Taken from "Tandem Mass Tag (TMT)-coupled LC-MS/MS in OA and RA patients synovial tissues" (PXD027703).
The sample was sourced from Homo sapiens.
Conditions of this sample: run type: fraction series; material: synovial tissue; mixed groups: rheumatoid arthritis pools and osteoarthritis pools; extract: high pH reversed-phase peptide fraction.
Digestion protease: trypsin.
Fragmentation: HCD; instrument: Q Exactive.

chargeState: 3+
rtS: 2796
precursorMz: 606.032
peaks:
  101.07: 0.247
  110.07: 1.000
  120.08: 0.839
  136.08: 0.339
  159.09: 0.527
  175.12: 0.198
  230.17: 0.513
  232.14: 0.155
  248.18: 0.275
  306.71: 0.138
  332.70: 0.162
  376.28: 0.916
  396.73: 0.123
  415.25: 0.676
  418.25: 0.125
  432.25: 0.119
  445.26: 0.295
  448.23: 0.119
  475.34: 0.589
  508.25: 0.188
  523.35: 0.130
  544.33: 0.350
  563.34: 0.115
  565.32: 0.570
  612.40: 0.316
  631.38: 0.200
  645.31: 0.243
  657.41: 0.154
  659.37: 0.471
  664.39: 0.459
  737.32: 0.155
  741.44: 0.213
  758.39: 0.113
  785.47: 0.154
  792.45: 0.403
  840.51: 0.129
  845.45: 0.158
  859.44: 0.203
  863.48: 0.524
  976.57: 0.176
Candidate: [TMT6plex]-STFVQALVEHVK[TMT6plex]
Match probability: 0.99
Intensity explained: 56%
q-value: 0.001
Protein: Prosaposin (PSAP, P07602)
Cleavage: one end was not made by the enzyme
Order not fixed by the main ion series: S1-T2
Peak annotations:
- 110.07: Imm-H
- 376.28: y1
- 120.08: Imm-F
- 475.34: y2
- 565.32: b3
- 863.48: b6
- 230.17: tag ion
- 664.39: b4
- 792.45: b5
- 612.40: y3
- 101.07: Imm-Q
- 741.44: y4
- 976.57: b7
- 306.71: y3++
- 840.51: y5
- 418.25: b2